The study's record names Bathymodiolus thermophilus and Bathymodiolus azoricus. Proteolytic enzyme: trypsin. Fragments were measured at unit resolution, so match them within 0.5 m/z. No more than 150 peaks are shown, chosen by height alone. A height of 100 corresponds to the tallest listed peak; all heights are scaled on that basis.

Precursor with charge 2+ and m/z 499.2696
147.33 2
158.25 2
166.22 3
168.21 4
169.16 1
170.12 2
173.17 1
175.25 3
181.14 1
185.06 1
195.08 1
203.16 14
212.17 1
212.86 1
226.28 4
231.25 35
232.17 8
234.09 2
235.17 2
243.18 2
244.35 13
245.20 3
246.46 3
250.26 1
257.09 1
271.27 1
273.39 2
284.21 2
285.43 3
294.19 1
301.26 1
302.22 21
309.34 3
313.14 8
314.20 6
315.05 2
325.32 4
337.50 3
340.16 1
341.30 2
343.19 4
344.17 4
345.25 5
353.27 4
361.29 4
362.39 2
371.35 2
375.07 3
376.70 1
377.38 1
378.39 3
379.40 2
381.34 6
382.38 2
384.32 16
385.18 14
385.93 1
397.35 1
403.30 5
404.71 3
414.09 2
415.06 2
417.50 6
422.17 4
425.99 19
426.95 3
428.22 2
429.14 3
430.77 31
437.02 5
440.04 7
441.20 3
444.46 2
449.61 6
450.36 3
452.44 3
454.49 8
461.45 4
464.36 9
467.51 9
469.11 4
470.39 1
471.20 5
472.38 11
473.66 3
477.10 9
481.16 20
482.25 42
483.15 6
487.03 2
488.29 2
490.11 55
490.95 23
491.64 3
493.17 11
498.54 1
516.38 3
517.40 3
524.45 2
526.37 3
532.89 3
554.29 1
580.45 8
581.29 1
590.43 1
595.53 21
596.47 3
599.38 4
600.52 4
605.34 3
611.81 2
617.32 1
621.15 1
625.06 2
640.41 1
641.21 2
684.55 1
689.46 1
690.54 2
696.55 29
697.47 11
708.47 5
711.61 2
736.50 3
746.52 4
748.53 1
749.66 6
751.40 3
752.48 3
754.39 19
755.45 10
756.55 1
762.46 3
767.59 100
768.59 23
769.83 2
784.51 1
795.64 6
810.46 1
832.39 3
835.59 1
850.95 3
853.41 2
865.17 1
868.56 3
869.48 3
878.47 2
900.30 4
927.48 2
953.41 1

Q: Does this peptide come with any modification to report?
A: No, none.

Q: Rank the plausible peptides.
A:
  TEATLTHPK (high)

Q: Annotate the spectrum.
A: 767.59 y7; 490.11 parent-H2O++; 482.25 y4; 231.25 b2; 696.55 y6; 768.59 y7 isotope; 302.22 b3; 595.53 y5; 754.39 b7; 384.32 y7++; 203.16 a2; 244.35 y2; 697.47 y6 isotope; 755.45 b7 isotope; 464.36 y4-H2O; 381.34 y3; 483.15 y4 isotope; 403.30 b4; 226.28 y2-H2O; 596.47 y5 isotope; 516.38 b5; 736.50 b7-H2O

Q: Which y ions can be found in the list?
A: y2, y3, y4, y5, y6 and y7.

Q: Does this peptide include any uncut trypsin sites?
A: No missed sites.

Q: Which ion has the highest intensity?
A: The peak at m/z 767.59 comes from y7, that is, the last 7 residues (ATLTHPK), charge 1+.

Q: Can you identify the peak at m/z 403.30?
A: For m/z 403.30, the assignment is b4: the first 4 residues (TEAT), charge 1+.